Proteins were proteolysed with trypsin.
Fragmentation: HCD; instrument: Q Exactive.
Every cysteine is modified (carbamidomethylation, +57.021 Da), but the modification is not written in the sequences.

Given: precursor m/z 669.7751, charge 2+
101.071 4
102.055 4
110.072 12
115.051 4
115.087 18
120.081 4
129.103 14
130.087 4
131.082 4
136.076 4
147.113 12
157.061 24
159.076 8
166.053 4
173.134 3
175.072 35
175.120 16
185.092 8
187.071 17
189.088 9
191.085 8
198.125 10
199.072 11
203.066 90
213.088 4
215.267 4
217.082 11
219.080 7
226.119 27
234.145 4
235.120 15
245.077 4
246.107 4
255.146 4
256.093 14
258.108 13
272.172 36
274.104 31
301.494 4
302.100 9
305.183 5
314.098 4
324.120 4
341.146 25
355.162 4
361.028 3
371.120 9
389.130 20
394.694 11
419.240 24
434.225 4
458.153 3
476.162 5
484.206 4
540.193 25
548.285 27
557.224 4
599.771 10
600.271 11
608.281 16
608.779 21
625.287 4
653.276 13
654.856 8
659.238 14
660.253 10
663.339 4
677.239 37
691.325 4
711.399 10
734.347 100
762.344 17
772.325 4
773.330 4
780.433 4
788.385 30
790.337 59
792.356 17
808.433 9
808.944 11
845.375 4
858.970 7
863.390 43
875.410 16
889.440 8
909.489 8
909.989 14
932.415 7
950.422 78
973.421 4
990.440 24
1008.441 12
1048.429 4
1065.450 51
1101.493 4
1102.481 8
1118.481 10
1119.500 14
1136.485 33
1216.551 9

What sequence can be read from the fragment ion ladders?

The precursor sits at m/z 669.7751 with charge 2+, so the neutral mass is 1337.536 Da.

With water plus a proton (19.018) as the starting point, the y ladder from the C-terminus reads:
y1 175.120: +156.102 = R
y2 272.172: +97.052 = P
y3 419.240: +147.068 = F
y4 548.285: +129.045 = E
y? 734.347: +186.062 = a gap (could be W, or A + D, or E + G, in either order)
y? 863.390: +129.043 = E
y? 950.422: +87.032 = S
y? 1065.450: +115.028 = D
y? 1136.485: +71.035 = A
Taking the last y ion from MH+ leaves 202.06 = a gap (could be A + M, or D + S, in either order)

b series, N-terminal end first, starting from the mass of a proton (1.007):
b2 203.066: +202.059 = a gap (could be A + M, or D + S, in either order)
b3 274.104: +71.038 = A
b4 389.130: +115.026 = D
b5 476.162: +87.032 = S

Combined: {202.059}ADSE{186.062}EFPR. These steps give only the mass of each gap.

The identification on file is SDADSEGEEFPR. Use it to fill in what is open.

SD weighs 202.059, for the gap of 202.059.
GE weighs 186.064, for the gap of 186.062.
The whole peptide comes to 1337.537 Da, against 1337.536 measured.

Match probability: 99%
Labelled peaks: y1+ (175.120); y2+ (272.172); y3+ (419.240); y4+ (548.285); y6+ (734.347); y7+ (863.390); y8+ (950.422); y9+ (1065.450); y10+ (1136.485); b2+ (203.066); b3+ (274.104); b4+ (389.130); b5+ (476.162); y2-NH3+ (255.146); y7-H2O+ (845.375); y8-H2O+ (932.415); y9-NH3+ (1048.429); y10-H2O+ (1118.481); b3-H2O+ (256.093); b4-H2O+ (371.120); b5-H2O+ (458.153); a2+ (175.072); a3+ (246.107); internal DA-CO (159.076); internal DA (187.071); internal SE-CO (189.088); internal SE-H2O (199.072); internal SE (217.082); internal DAD (302.100); Imm-E (102.055); Imm-F (120.081)
Apparently also in the isolation window: HPPDDDIPQDSPEQEASK (3+, m/z 668.97): y1+ (147.113); y2+ (234.145); b2+ (235.120); y3+ (305.183); y4+ (434.225); y6+ (691.325); b7+ (790.337); y8+ (875.410); y9+ (990.440)